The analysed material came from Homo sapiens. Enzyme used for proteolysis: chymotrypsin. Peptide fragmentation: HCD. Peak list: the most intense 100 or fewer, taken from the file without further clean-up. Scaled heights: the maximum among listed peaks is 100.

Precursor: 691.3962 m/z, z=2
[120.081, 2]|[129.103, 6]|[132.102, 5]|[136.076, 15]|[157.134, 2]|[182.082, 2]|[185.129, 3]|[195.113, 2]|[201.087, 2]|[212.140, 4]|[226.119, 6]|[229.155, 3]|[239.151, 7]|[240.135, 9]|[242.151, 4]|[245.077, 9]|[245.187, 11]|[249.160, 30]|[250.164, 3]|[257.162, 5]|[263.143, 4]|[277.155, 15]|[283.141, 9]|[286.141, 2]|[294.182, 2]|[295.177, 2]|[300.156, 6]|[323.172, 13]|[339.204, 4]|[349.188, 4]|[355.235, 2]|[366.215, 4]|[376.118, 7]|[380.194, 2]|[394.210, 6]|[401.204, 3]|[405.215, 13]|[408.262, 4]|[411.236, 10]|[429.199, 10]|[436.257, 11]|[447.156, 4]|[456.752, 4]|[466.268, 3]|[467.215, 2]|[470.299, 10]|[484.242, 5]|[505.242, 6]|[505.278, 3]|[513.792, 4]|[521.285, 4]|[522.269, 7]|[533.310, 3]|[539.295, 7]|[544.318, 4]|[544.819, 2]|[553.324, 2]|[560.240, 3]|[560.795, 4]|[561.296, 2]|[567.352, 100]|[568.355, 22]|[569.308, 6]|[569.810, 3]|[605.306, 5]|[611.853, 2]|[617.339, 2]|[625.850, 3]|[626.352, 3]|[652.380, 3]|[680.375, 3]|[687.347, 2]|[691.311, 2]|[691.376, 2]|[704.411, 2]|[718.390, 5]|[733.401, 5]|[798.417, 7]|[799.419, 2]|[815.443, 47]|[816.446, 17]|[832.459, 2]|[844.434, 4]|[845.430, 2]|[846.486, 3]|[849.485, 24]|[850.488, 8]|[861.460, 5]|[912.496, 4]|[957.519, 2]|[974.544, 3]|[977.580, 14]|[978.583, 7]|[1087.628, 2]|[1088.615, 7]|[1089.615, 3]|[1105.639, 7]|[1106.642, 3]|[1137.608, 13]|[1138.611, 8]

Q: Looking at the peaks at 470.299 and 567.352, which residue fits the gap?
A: The residue mass of proline (P) is 97.053, which matches the gap of 97.053.

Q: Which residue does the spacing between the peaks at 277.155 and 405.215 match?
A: Observed difference: 128.060. Matching residue: glutamine (Q). Residue mass: 128.059.

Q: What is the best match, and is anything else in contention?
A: YLQKPGQPPQLL
Certainty: very high
Runners-up: n/a

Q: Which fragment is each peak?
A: [(567.352, "y5"), (815.443, "b7"), (249.160, "a2"), (849.485, "y8"), (568.355, "y5 13C"), (816.446, "b7 13C"), (277.155, "b2"), (136.076, "Y immonium"), (977.580, "y9"), (1137.608, "b10"), (323.172, "int. QPP"), (405.215, "b3"), (436.257, "int. PPQL"), (245.187, "y2"), (470.299, "y4"), (411.236, "int. QKPG"), (283.141, "int. PGQ"), (850.488, "y8 13C"), (1138.611, "b10 13C"), (1105.639, "y10"), (1088.615, "y10-NH3"), (798.417, "b7-NH3"), (978.583, "y9 13C"), (569.308, "b10 2+"), (226.119, "int. QP"), (257.162, "int. QK"), (132.102, "y1"), (605.306, "int. PGQPPQ"), (456.752, "b8 2+"), (242.151, "int. LQ"), (560.795, "b10-NH3 2+"), (339.204, "int. PQL"), (912.496, "b8"), (1106.642, "y10 13C"), (505.278, "b9 2+"), (569.810, "b10 2+ 13C"), (1089.615, "y10-NH3 13C"), (625.850, "b11 2+"), (626.352, "b11 2+ 13C"), (250.164, "a2 13C"), (533.310, "b4"), (561.296, "b10-NH3 2+ 13C"), (799.419, "b7-NH3 13C"), (355.235, "y3-H2O"), (617.339, "b11-NH3 2+"), (195.113, "int. PP"), (553.324, "y10 2+"), (380.194, "int. PGQP"), (832.459, "y8-NH3")]

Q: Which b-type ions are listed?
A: b2, b3, b4, b7, b8, b9, b10 and b11.

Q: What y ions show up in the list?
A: y1, y2, y4, y5, y8, y9 and y10.

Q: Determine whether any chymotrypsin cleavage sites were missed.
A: 3, after Y1, L2 and L11.

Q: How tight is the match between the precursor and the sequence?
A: m/z calculated: 691.3955. Resulting error: +0.9 ppm.